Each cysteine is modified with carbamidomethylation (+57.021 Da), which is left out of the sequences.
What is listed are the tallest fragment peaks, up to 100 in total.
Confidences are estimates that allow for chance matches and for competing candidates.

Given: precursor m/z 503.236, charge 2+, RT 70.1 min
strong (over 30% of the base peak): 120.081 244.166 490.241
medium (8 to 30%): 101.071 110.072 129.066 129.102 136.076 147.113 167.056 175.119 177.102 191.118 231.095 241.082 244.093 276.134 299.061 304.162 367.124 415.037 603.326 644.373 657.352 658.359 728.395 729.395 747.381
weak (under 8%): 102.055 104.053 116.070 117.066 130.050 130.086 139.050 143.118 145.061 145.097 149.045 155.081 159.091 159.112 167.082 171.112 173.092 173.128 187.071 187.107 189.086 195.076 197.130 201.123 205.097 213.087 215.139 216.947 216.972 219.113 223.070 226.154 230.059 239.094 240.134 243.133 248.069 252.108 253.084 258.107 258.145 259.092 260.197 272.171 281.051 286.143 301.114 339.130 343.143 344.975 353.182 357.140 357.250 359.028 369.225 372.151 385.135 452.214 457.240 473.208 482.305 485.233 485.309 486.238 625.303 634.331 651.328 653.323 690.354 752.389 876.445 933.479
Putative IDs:
1. EEGSLWER (0.99)
PTMs: none; Share of listed intensity explained: 19%; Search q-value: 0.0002; From protein: Sodium-dependent proline transporter (SLC6A7, Q99884); Observed mass: 1004.457 Da; Residues the ladder does not order: none
Assignments: a1 = 102.055 | imm. W = 159.091 | y1 = 175.119 | a2 = 231.095 | b2-H2O = 241.082 | b2 = 259.092 | y2 = 304.162 | b4-H2O = 385.135 | y3 = 490.241 | y4 = 603.326 | y5 = 690.354 | y6 = 747.381
Likely interfering peptide: AGFAGDQIPK [z=2] - b2 = 129.066 | y1 = 147.113 | y2 = 244.166 | b3 = 276.134 | y3 = 357.250 | y4 = 485.309 | y6 = 657.352 | y7 = 728.395

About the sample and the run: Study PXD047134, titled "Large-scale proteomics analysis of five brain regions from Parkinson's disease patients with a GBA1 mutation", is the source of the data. The sample analysed here came from Homo sapiens. Sample details: material: brain tissue; clinical group: control. For digestion, trypsin was used. Run on Q Exactive HF, fragmented with HCD.